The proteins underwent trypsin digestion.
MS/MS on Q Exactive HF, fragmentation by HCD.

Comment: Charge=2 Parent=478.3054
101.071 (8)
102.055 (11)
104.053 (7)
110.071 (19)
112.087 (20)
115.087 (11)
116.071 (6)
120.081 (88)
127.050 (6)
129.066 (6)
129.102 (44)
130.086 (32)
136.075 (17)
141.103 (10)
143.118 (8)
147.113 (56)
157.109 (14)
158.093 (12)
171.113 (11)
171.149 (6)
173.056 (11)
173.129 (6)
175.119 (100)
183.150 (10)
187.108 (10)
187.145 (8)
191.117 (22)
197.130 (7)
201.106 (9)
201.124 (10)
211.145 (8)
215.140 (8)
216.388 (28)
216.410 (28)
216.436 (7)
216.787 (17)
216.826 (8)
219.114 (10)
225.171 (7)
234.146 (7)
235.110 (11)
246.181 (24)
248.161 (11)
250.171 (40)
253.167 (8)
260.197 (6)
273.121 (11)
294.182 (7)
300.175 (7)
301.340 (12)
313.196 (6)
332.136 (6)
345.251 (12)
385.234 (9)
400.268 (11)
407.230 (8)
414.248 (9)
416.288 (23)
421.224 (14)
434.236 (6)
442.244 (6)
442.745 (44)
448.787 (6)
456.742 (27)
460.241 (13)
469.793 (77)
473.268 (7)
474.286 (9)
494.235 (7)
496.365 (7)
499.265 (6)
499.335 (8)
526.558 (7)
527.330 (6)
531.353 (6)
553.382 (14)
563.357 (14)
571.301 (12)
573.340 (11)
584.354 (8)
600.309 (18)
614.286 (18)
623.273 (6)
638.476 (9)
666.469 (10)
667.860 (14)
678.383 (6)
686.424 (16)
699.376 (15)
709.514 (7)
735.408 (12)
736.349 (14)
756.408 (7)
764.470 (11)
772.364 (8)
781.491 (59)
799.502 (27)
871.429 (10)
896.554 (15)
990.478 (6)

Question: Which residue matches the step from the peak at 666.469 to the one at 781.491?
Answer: The two peaks differ by 115.022; this matches aspartate (D), residue mass 115.027.

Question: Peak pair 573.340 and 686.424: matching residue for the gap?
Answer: Subtraction gives 113.084, which matches the residue mass of leucine or isoleucine (L/I) (113.084).

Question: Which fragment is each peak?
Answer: y1 +R 175.119; y5 573.340; y6 +L 686.424; y7 +L 799.502; b4 496.365; b5 +G 553.382; b6 +L 666.469; b7 +D 781.491; y1-H2O 157.109; y1-NH3 158.093; y2-NH3 273.121; y4-H2O 442.244; b2-NH3 253.167; b7-NH3 764.470; a6 638.476; parent-NH3++ 469.793; imm(R-NH3) 112.087

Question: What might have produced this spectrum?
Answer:
  RLLLGLDR (prob. 0.99)

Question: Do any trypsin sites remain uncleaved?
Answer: 1 (after R1).

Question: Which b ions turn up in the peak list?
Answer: b4, b5, b6 and b7.

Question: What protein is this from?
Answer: Cyclin-dependent kinase 5 activator 1 (Cdk5r1, P61809), residues 300 to 307.

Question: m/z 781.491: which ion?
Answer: It is b7 at m/z 781.491: the first 7 residues (RLLLGLD), charge 1+.